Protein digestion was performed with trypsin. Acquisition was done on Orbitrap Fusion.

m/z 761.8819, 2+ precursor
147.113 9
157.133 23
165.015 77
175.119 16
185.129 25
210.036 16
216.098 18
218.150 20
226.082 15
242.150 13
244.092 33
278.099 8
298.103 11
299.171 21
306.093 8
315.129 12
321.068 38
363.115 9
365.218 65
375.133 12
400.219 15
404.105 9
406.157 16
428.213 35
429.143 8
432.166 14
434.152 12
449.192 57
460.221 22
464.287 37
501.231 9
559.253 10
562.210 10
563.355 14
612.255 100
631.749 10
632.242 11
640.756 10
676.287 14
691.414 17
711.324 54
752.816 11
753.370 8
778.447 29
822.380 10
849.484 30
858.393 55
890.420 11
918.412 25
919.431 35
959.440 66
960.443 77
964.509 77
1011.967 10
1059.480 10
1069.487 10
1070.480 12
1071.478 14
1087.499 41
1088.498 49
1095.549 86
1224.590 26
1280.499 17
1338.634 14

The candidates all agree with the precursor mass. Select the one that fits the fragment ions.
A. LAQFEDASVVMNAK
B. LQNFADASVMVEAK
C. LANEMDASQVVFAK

C; LANEMDASQVVFAK. Number of matched b and y ions: 4 for A, 3 for B and 17 for C.

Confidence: firm
Explained peaks: 147.113 [y(1)], 218.150 [y(2)], 365.218 [y(3)], 464.287 [y(4)], 563.355 [y(5)], 691.414 [y(6)], 778.447 [y(7)], 849.484 [y(8)], 964.509 [y(9)], 1095.549 [y(10)], 1224.590 [y(11)], 1338.634 [y(12)], 185.129 [b(2)], 299.171 [b(3)], 428.213 [b(4)], 559.253 [b(5)], 1059.480 [b(10)], 157.133 [a(2)], 400.219 [a(4)], 753.370 [prec-NH3(2+)], 315.129 [int ANE], 375.133 [int NEM]